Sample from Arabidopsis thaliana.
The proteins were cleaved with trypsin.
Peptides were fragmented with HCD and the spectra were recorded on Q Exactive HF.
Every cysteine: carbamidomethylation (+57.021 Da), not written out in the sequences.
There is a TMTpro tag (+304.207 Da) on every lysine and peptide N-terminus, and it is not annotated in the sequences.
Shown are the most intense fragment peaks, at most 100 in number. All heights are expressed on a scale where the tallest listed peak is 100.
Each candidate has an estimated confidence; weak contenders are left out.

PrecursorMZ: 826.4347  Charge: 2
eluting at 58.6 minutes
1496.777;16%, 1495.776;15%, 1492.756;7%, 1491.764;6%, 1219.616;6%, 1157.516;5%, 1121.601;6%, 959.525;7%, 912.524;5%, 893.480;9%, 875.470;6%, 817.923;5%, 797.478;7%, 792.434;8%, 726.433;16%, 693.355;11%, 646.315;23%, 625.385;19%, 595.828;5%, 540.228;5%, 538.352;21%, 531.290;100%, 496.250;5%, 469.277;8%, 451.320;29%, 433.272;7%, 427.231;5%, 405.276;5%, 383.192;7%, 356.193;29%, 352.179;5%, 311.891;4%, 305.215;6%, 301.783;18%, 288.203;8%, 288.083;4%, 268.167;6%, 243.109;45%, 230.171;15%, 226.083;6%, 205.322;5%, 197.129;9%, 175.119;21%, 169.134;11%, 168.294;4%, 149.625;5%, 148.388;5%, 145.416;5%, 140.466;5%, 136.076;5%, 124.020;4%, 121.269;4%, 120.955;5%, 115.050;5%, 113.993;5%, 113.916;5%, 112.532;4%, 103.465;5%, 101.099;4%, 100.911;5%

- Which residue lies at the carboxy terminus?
  R (arginine).

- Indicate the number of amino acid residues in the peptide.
  12 amino acid residues.

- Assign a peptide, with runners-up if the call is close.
  1) QMEVTIN[Deamidated]GIGER: 99%

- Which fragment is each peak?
  175.12 = y1, 305.22 = tag ion, 405.28 = a1, 433.27 = b1, 531.29 = y5, 646.32 = y6, 693.36 = b3, 792.43 = b4, 817.92 = precursor-NH3++, 875.47 = b5-H2O, 893.48 = b5, 959.53 = y9, 1121.60 = b7, 1219.62 = y11

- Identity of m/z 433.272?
  m/z 433.272 is identified as b1, representing the first residue (Q), charge 1+.

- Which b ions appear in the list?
  b1, b3, b4, b5 and b7.